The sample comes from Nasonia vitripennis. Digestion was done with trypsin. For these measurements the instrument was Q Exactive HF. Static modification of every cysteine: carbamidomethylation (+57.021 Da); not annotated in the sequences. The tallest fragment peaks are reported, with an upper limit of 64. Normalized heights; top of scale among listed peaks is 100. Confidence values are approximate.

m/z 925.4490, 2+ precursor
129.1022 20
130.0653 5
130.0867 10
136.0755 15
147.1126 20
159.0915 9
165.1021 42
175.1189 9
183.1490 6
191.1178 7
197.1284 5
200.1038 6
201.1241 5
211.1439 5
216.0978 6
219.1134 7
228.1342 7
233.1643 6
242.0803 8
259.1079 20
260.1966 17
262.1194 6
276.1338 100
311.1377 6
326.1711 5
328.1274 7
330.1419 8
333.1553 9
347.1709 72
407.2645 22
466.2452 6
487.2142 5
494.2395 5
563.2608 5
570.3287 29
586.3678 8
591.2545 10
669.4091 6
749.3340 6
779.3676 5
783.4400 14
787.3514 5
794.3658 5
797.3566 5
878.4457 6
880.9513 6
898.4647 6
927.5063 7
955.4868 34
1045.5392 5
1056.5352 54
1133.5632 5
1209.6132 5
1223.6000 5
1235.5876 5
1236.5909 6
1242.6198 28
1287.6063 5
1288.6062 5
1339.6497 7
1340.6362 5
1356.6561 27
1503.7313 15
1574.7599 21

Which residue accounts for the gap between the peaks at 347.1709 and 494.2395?
A gap of 147.0686 fits phenylalanine (F), residue mass 147.0684.

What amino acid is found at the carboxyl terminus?
Lysine (K).

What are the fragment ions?
b(2)+ (276.1338); b(3)+ (347.1709); y(9)+ (1056.5352); y(8)+ (955.4868); y(4)+ (570.3287); y(10)+ (1242.6198); y(11)+ (1356.6561); y(3)+ (407.2645); y(13)+ (1574.7599); y(1)+ (147.1126); b(2)-NH3+ (259.1079); y(1)-H2O+ (129.1022); y(2)+ (260.1966); immonium Y (136.0755); y(12)+ (1503.7313); y(6)+ (783.4400); b(5)-NH3+ (591.2545); y(1)-NH3+ (130.0867); int(AFN) (333.1553); immonium W (159.0915); b(3)-NH3+ (330.1419); int(AF-CO) (191.1178); int(AF) (219.1134); y(7)+ (898.4647); int(YF) (311.1377); int(QA) (200.1038); int(FN) (262.1194); a(4)+ (466.2452); y(13)-NH3++ (779.3676); b(6)+ (794.3658); b(4)+ (494.2395)

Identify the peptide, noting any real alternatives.
FQAFNWTGDNVYFIK 0.99

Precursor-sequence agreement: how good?
Calculated m/z: 925.4490; error: 0.0 ppm.

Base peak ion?
At m/z 276.1338 the ion is b(2)+, which denotes the first 2 residues (FQ), charge 1+.